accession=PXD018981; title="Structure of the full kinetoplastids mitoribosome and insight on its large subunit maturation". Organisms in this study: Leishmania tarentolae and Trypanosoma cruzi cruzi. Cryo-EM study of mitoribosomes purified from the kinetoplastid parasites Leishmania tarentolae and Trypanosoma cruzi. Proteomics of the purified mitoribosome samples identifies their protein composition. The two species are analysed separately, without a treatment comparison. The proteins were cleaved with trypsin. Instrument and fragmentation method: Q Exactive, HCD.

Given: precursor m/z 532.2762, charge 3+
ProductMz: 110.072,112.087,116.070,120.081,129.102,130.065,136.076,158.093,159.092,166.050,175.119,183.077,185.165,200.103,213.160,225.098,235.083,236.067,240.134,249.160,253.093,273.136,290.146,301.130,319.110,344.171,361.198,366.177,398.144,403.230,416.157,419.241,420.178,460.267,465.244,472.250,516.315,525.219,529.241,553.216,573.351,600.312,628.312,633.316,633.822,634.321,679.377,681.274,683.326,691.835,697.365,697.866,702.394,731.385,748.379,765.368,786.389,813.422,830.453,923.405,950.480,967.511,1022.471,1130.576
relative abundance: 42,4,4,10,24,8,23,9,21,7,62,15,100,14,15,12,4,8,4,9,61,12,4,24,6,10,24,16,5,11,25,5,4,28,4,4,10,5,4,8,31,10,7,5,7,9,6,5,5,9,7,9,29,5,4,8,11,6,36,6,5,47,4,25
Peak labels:
- y1, 175.119
- y2, 361.198
- y3, 460.267
- y4, 573.351
- y5, 702.394
- y6, 830.453
- y7, 967.511
- y8, 1130.576
- y9^2+, 634.321
- y10^2+, 691.835
- y11^2+, 748.379
- b2, 213.160
- b4, 465.244
- b5, 628.312
- b6, 765.368
- b8, 1022.471
- y1-17, 158.093
- y2-17, 344.171
- y6-17, 813.422
- y7-17, 950.480
- y10-17^2+, 683.326
- a2, 185.165
- a5, 600.312
- internal DH-28, 225.098
- internal DH, 253.093
- internal HY-28, 273.136
- internal HY, 301.130
- internal IDH, 366.177
- internal DHY, 416.157
- internal IDHY, 529.241
- internal DHYH, 553.216
- immonium H, 110.072
- immonium R-17, 112.087
- immonium Y, 136.076
- immonium W, 159.092
Potential peptides: {"VIDHYHQELVWR": "99%"}
Mods: none
Chemical formula: C74H107N21O19
Theoretical neutral mass: 1593.8052 Da
Backbone bonds with an ion: 11 of 11
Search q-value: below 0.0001